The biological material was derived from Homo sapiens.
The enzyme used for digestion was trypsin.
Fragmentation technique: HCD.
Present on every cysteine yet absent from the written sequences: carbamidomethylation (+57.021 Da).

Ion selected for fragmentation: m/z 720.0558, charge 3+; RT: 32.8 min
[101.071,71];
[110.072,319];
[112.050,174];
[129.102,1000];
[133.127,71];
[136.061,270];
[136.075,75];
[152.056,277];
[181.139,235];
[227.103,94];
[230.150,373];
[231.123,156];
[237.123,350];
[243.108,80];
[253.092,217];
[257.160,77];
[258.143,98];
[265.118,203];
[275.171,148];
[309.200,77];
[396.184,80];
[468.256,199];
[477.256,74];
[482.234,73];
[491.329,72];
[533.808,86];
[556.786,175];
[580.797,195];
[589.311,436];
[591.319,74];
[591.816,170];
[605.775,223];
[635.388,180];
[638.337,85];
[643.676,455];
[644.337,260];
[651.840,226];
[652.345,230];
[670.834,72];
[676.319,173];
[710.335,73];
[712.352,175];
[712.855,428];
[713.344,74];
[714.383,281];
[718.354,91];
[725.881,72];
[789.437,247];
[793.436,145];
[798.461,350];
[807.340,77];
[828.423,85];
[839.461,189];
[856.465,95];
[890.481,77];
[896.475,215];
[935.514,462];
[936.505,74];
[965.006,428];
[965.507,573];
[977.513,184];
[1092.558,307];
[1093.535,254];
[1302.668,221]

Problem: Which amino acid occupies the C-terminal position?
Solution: K, lysine.

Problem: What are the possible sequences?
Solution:
* TKHDVKFPLDSTGSELKQK, very strong

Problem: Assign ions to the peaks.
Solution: 101.071: Q immonium | 110.072: H immonium | 129.102: y1-H2O | 230.150: b2 | 257.160: y2-H2O | 258.143: y2-NH3 | 275.171: y2 | 468.256: b8-H2O 2+ | 477.256: b8 2+ | 482.234: b4 | 533.808: b9 2+ | 591.319: b10 2+ | 643.676: y17 3+ | 651.840: y12 2+ | 652.345: y12 2+ isotope | 714.383: precursor-NH3 3+ | 789.437: y7 | 856.465: b7 | 890.481: y8 | 896.475: y16 2+ | 935.514: b8-H2O | 936.505: b8-NH3 | 965.006: y17 2+ | 965.507: y17 2+ isotope | 977.513: y9 | 1092.558: y10 | 1302.668: y12